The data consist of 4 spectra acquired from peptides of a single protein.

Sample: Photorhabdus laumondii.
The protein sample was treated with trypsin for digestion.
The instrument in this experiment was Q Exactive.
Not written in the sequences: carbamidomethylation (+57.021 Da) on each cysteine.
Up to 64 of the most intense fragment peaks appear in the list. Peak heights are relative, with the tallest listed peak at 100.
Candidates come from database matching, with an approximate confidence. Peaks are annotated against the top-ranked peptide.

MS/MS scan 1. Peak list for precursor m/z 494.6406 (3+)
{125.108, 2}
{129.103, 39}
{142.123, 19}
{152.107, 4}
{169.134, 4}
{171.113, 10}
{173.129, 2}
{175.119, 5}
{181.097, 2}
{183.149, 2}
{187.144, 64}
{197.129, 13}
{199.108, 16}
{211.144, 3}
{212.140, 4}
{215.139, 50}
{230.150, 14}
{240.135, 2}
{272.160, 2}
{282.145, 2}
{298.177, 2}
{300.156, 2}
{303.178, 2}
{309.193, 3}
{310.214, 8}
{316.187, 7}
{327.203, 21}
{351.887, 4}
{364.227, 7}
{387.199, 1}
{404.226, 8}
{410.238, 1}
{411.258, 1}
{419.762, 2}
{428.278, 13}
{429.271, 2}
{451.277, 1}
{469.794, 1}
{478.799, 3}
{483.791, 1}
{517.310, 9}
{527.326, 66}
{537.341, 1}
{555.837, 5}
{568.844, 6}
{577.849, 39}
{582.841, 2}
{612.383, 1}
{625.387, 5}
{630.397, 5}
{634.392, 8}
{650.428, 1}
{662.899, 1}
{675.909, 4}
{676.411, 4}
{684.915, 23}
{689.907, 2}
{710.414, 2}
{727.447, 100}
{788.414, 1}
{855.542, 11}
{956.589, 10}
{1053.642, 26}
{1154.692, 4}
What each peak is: [(175.119, "y1 +R"), (303.178, "y2 +Q"), (404.226, "y3 +T"), (517.310, "y4 +I"), (630.397, "y5 +L"), (727.447, "y6 +P"), (364.227, "y6^2"), (855.542, "y7 +K"), (428.278, "y7^2"), (956.589, "y8 +T"), (478.799, "y8^2"), (1053.642, "y9 +P"), (527.326, "y9^2"), (1154.692, "y10 +T"), (577.849, "y10^2"), (634.392, "y11^2 +I"), (684.915, "y12^2 +T"), (215.139, "b2 +IT"), (429.271, "b4 +IT"), (387.199, "y3-NH3"), (612.383, "y5-H2O"), (710.414, "y6-NH3"), (419.762, "y7-NH3^2"), (469.794, "y8-H2O^2"), (568.844, "y10-H2O^2"), (625.387, "y11-H2O^2"), (675.909, "y12-H2O^2"), (197.129, "b2-H2O"), (310.214, "b3-H2O"), (411.258, "b4-H2O"), (187.144, "a2"), (171.113, "TP-CO internal"), (181.097, "TP-H2O internal"), (183.149, "PL-CO internal"), (199.108, "TP internal"), (211.144, "PL internal"), (212.140, "TK-H2O internal"), (230.150, "TK internal"), (282.145, "TPT-H2O internal"), (298.177, "TIT-H2O internal"), (300.156, "TPT internal"), (309.193, "PTK-H2O internal"), (316.187, "TIT internal"), (327.203, "PTK internal"), (537.341, "PTKPL internal"), (650.428, "PTKPLI internal"), (676.411, "y12-H2O^2 iso1")]
ID: ITITPTKPLITQR
Certainty: 99%
Competing matches: nothing close

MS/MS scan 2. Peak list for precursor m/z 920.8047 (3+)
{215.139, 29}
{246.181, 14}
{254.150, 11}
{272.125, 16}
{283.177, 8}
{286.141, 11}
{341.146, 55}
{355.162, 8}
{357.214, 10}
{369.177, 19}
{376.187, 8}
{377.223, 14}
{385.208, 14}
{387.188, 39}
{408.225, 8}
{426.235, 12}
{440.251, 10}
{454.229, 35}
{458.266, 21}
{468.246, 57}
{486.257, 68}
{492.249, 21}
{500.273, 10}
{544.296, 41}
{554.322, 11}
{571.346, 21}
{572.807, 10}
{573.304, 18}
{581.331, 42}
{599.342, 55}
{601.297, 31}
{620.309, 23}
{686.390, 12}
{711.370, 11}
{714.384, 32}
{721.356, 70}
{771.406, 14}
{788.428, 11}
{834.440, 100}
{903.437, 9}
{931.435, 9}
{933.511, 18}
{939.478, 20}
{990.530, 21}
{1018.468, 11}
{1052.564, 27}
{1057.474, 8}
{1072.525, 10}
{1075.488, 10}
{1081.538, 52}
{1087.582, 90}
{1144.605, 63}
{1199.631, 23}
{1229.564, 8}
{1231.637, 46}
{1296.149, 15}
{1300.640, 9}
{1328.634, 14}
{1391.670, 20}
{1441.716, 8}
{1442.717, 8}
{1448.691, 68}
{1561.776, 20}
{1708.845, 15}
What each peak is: [(246.181, "y2 +VK"), (377.223, "y3 +M"), (492.249, "y4 +D"), (620.309, "y5 +Q"), (721.356, "y6 +T"), (834.440, "y7 +L"), (933.511, "y8 +V"), (990.530, "y9 +G"), (1087.582, "y10 +P"), (544.296, "y10^2"), (1144.605, "y11 +G"), (572.807, "y11^2"), (1231.637, "y12 +S"), (1391.670, "y13 +C"), (1448.691, "y14 +G"), (1561.776, "y15 +L"), (1708.845, "y16 +F"), (1081.538, "y21^2"), (215.139, "b2 +TL"), (387.188, "b4 +GD"), (486.257, "b5 +V"), (599.342, "b6 +I"), (939.478, "b10"), (1052.564, "b11 +I"), (1199.631, "b12 +F"), (1072.525, "y21-H2O^2"), (254.150, "b3-H2O"), (369.177, "b4-H2O"), (468.246, "b5-H2O"), (581.331, "b6-H2O"), (458.266, "a5"), (571.346, "a6"), (272.125, "GDV internal"), (286.141, "LGD internal"), (341.146, "PGAD internal"), (376.187, "DIF internal"), (385.208, "LGDV internal"), (454.229, "PGADI internal"), (601.297, "PGADIF internal")]
ID: TLGDVIPGADIFLGCSGPGVLTQDMVK
Certainty: 99%
Competing matches: nothing close

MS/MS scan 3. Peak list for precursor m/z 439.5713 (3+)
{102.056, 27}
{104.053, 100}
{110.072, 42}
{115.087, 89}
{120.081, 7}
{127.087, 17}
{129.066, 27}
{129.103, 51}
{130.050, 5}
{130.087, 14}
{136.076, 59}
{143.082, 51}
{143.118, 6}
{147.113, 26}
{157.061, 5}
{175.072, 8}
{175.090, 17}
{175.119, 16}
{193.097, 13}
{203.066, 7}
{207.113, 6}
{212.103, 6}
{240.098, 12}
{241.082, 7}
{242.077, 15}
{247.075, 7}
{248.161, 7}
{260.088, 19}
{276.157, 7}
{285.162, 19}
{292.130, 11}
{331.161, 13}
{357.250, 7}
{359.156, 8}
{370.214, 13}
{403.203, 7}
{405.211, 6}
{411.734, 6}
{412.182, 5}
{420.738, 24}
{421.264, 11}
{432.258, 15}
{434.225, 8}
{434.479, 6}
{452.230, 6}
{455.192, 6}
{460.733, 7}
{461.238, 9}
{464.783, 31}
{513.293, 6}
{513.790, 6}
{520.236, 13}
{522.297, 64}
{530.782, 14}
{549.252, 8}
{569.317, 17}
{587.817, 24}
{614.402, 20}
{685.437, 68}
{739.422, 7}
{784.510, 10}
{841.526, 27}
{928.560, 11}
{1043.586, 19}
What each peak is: [(147.113, "y1 +K"), (357.250, "y3 +PI"), (614.402, "y5 +TR"), (685.437, "y6 +A"), (784.510, "y7 +V"), (841.526, "y8 +G"), (421.264, "y8^2"), (928.560, "y9 +S"), (464.783, "y9^2"), (1043.586, "y10 +D"), (522.297, "y10^2"), (587.817, "y11^2 +M"), (143.082, "b2 +AA"), (129.103, "y1-H2O"), (130.087, "y1-NH3"), (513.293, "y10-H2O^2"), (115.087, "a2"), (175.072, "DS-CO internal"), (203.066, "DS internal"), (242.077, "DSG-H2O internal"), (247.075, "MD internal"), (260.088, "DSG internal"), (359.156, "DSGV internal"), (104.053, "Imm-M"), (513.790, "y10-H2O^2 iso1")]
ID: AAMDSGVATRPIK
Certainty: 99%
Competing matches: nothing close

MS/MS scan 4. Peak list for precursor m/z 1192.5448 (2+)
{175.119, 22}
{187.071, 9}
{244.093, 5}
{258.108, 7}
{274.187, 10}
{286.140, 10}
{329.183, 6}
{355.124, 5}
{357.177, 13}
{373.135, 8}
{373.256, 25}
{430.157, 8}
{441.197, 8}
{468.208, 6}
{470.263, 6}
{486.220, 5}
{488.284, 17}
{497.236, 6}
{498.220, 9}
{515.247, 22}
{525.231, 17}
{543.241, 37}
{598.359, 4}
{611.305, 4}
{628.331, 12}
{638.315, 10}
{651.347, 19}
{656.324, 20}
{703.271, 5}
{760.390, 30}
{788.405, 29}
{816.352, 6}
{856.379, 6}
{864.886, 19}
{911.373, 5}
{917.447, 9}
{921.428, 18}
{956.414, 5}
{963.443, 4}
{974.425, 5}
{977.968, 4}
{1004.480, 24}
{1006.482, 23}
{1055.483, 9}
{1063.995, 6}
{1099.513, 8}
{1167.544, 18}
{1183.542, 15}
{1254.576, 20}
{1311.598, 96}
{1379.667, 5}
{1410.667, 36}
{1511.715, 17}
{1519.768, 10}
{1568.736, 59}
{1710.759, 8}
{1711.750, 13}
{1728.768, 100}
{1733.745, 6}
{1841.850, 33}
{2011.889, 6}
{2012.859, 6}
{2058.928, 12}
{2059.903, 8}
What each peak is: [(175.119, "y1 +R"), (274.187, "y2 +V"), (373.256, "y3 +V"), (488.284, "y4 +D"), (651.347, "y5 +Y"), (788.405, "y6 +H"), (917.447, "y7 +E"), (1004.480, "y8 +S"), (1167.544, "y9 +Y"), (1254.576, "y10 +S"), (1311.598, "y11 +G"), (1410.667, "y12 +V"), (1511.715, "y13 +T"), (1568.736, "y14 +G"), (1728.768, "y15 +C"), (864.886, "y15^2"), (1841.850, "y16 +I"), (921.428, "y16^2"), (977.968, "y17^2 +L"), (1006.482, "y18^2 +G"), (1063.995, "y19^2 +D"), (1099.513, "y20^2 +A"), (187.071, "b2 +GE"), (258.108, "b3 +A"), (373.135, "b4 +D"), (430.157, "b5 +G"), (543.241, "b6 +L"), (656.324, "b7 +I"), (816.352, "b8 +C"), (974.425, "b10 +GT"), (1733.745, "b17"), (1710.759, "y15-H2O"), (1711.750, "y15-NH3"), (856.379, "y15-NH3^2"), (355.124, "b4-H2O"), (525.231, "b6-H2O"), (638.315, "b7-H2O"), (956.414, "b10-H2O"), (1055.483, "b11-H2O"), (515.247, "a6"), (628.331, "a7"), (1183.542, "p-H2O^2"), (244.093, "ADG internal"), (286.140, "DGL internal"), (357.177, "ADGL internal")]
ID: GEADGLICGTVGSYSEHYDVVR
Certainty: 99%
Competing matches: nothing close

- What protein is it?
  NADP-dependent malic enzyme (GPY51_00960, A0A6L9JEY3).

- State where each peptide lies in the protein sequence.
  ITITPTKPLITQR (21-33), TLGDVIPGADIFLGCSGPGVLTQDMVK (249-275), AAMDSGVATRPIK (399-411), GEADGLICGTVGSYSEHYDVVR (547-568).

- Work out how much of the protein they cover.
  Out of 759 residues, 75; that is 10%.